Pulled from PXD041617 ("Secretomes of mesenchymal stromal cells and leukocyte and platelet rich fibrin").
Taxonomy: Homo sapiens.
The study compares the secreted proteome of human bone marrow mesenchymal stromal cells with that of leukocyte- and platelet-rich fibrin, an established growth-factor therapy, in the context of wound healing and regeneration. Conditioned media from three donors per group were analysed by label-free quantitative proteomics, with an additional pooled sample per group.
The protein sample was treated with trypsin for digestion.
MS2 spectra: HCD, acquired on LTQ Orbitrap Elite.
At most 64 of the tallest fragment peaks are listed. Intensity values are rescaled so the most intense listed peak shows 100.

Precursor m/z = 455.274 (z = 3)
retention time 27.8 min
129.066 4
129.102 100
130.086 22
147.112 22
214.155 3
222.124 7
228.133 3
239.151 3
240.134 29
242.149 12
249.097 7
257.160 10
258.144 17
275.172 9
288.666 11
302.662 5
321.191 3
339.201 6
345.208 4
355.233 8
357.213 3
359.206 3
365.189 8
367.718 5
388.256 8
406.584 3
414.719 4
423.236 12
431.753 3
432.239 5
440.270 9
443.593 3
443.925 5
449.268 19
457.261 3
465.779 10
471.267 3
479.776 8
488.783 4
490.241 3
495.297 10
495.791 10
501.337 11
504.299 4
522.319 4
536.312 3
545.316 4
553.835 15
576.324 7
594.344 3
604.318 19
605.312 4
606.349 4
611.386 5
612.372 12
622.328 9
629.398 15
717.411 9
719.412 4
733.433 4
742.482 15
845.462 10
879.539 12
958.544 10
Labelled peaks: 147.11 = y1+ +K; 275.17 = y2+ +Q; 388.26 = y3+ +L; 501.34 = y4+ +L; 629.40 = y5+ +Q; 742.48 = y6+ +I; 879.54 = y7+ +H; 440.27 = y7++; 504.30 = y8++ +Q; 553.84 = y9++ +V; 258.14 = b2+ +EK; 357.21 = b3+ +V; 622.33 = b5+ +QH; 432.24 = b7++ +IQ; 488.78 = b8++ +L; 545.32 = b9++ +L; 129.10 = y1-H2O+; 130.09 = y1-NH3+; 257.16 = y2-H2O+; 612.37 = y5-NH3+; 431.75 = y7-NH3++; 495.79 = y8-NH3++; 240.13 = b2-H2O+; 339.20 = b3-H2O+; 604.32 = b5-H2O+; 605.31 = b5-NH3+; 302.66 = b5-H2O++; 717.41 = b6-H2O+; 359.21 = b6-H2O++; 845.46 = b7-H2O+; 423.24 = b7-H2O++; 958.54 = b8-H2O+; 479.78 = b8-H2O++; 536.31 = b9-H2O++; 449.27 = p-H2O+++; 214.16 = int IQ-CO; 228.13 = int VQ; 242.15 = int IQ; 355.23 = int IQL; 365.19 = int VQH
Proposed peptide: EKVQHIQLLQK, 99%
Monoisotopic mass: 1362.7983 Da; Bonds covered: 9 of 10; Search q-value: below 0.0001; From protein: Fibrinogen alpha chain (FGA, P02671); Residues: 147-157; Species: Homo sapiens; Neutral mass: 1362.800 Da; Specificity: one end was not made by the enzyme; Order taken from the database: E1-K2